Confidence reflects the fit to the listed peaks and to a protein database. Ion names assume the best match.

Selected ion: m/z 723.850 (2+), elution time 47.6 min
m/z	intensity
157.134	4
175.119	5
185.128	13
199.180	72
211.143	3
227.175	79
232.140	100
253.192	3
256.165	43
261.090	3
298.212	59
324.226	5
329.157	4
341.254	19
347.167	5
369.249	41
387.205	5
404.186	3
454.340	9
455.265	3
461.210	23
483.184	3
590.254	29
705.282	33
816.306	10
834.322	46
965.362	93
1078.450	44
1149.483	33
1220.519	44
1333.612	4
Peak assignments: y1 +R 175.119, y2 +G 232.140, y3 +N(+0.98) 347.167, y4 +G 404.186, y5 +G 461.210, y6 +E 590.254, y7 +D 705.282, y8 +E 834.322, y9 +M 965.362, y9++ 483.184, y10 +L 1078.450, y11 +A 1149.483, y12 +A 1220.519, y13 +L 1333.612, b2 +LL 227.175, b3 +A 298.212, b4 +A 369.249, y3-H2O 329.157, y8-H2O 816.306, a2 199.180, a4 341.254, internal LA-CO 157.134, internal LA 185.128, internal LAA 256.165, internal ME 261.090, internal AALM 387.205
Plausible peptides:
1. LLAALMEDEGGN(+0.98)GR (0.99)
PTMs: deamidation on N12 | Formula: C59H99N17O23S | Explained intensity: 97% | Bond coverage: 13 of 13 | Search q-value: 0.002

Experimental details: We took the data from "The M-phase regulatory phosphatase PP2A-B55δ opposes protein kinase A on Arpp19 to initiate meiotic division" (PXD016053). The specimen is from Xenopus laevis. Digestion of the proteins employed trypsin. Instrument = Q Exactive Plus.